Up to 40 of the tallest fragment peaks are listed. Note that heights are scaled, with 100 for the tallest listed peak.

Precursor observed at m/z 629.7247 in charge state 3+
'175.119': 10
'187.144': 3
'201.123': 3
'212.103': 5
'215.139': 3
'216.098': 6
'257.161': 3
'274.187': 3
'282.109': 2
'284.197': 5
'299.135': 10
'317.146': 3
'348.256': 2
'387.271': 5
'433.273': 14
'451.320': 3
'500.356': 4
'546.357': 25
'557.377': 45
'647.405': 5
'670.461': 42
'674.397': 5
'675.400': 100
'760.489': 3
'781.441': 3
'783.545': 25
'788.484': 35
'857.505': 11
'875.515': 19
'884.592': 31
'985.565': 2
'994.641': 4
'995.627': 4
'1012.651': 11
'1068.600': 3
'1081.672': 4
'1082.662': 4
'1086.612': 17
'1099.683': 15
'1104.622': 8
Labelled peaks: y1 +R (175.119), y2 +V (274.187), y3 +I (387.271), y4 +I (500.356), y5 +G (557.377), y6 +L (670.461), y7 +L (783.545), y8 +T (884.592), y9 +Q (1012.651), y10 +S (1099.683), b2 +[+304.2071]-GA (433.273), b3 +L (546.357), b4 +E (675.400), b5 +I (788.484), b6 +S (875.515), b8 +QT (1104.622), y2-NH3 (257.161), y9-H2O (994.641), y9-NH3 (995.627), y10-H2O (1081.672), y10-NH3 (1082.662), b6-H2O (857.505), b7-H2O (985.565), b8-H2O (1086.612), a4 (647.405), a5 (760.489), int. TL-CO (187.144), int. IS (201.123), int. TL (215.139), int. SQ (216.098), int. LLG (284.197), int. SQT-H2O (299.135), int. SQT (317.146)
Leading candidate: [+304.2071]-GALEISQTLLGIIVR
Estimated confidence: 99%
Mods: a TMTpro tag on the N-terminus
Chemical formula: C79[13C]7H152N20[15N]2O24
Theoretical neutral mass: 1886.1525 Da
Intensity explained: 96%
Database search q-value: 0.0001
Source protein: WD repeat-containing protein 26 (Wdr26, F1LTR1)
Taxon: Rattus norvegicus

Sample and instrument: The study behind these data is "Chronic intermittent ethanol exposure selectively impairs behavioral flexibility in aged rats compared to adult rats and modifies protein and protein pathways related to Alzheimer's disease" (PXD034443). The sample was prepared from Rattus norvegicus. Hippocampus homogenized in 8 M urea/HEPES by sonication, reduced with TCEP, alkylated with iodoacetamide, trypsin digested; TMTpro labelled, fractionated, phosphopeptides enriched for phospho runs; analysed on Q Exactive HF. Experimental condition: material: hippocampus; time: aged (70 weeks old at start); tmt mix: ethanol gavage and water gavage rats; fraction: 3. Digestion protease: trypsin. MS/MS acquired on Q Exactive HF.